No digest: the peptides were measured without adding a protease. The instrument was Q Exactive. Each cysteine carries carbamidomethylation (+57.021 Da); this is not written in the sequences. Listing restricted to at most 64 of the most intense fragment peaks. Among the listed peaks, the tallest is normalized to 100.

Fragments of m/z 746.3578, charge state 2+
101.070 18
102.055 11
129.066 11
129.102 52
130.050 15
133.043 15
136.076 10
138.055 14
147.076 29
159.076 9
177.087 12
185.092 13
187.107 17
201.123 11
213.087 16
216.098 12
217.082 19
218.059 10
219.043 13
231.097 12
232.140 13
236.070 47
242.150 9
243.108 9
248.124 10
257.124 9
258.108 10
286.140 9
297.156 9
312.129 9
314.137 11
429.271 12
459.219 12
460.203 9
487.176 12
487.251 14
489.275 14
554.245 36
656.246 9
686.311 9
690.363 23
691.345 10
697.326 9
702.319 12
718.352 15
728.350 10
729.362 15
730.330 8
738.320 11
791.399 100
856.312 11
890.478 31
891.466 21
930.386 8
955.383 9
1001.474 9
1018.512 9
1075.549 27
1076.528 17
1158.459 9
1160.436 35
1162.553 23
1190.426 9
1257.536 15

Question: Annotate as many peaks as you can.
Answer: {"y2": 232.140, "y5": 489.275, "y8": 791.399, "y9": 890.478, "y11": 1075.549, "b2": 129.066, "b4": 243.108, "b5-H2O": 312.129, "a2": 101.070}

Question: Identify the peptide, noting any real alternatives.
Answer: AGGGSSGQVTSNGSIGR
Assignment confidence: firm, 99%
Could also be: none

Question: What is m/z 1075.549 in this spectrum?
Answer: The annotation at m/z 1075.549 is y11, which stands for the last 11 residues (GQVTSNGSIGR), charge 1+.

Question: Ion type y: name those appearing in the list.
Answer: y2, y5, y8, y9 and y11.

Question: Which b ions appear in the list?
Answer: b2 and b4.

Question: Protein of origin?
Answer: Putative lipid scramblase CLPTM1 (Clptm1, Q8VBZ3), residues 17 to 33.